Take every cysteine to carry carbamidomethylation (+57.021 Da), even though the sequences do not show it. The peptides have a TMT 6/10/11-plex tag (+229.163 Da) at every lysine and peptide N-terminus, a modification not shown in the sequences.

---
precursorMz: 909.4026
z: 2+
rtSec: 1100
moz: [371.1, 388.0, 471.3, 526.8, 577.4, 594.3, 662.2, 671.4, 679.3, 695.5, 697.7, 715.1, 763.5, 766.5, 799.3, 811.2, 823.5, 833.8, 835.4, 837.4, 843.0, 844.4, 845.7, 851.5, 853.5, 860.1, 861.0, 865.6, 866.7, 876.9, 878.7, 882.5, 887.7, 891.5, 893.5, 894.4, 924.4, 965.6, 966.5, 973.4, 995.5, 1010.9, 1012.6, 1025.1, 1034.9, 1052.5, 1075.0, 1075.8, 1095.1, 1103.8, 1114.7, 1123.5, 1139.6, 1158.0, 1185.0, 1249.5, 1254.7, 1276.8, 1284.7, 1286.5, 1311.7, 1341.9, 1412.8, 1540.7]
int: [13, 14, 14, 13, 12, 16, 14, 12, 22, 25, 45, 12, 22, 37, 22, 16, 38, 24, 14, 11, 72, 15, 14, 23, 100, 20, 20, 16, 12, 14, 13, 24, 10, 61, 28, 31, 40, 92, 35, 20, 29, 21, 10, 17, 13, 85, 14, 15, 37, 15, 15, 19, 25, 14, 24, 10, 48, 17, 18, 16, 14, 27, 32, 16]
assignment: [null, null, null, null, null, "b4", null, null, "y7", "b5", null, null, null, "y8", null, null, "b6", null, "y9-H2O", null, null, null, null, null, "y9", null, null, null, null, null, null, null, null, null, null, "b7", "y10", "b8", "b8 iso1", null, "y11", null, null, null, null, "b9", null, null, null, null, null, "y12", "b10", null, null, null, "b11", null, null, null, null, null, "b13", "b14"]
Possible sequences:
  GGSYTQAASSDSAQGSD (confidence 99%)
PTMs: only the fixed ones
Molecular formula: C69[13C]4H113N20[15N]O33
Precursor error: -0.4 ppm
Share of listed intensity explained: 44%
Bonds covered: 10 of 16
Protein's organism: Homo sapiens
Precursor neutral mass: 1816.791 Da
Residues the ladder does not order: G1-Y4, S12-A13, G15-D17

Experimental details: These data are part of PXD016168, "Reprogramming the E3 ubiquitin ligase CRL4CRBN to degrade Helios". Sample: Homo sapiens. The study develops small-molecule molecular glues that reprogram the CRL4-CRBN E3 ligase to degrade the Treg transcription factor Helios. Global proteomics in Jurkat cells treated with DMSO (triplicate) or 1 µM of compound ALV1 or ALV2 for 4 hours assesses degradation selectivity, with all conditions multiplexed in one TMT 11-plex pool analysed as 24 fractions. Proteolysis: trypsin. MS2 spectra: CID, acquired on Orbitrap Fusion Lumos. Fragment m/z values are accurate only to about 0.5.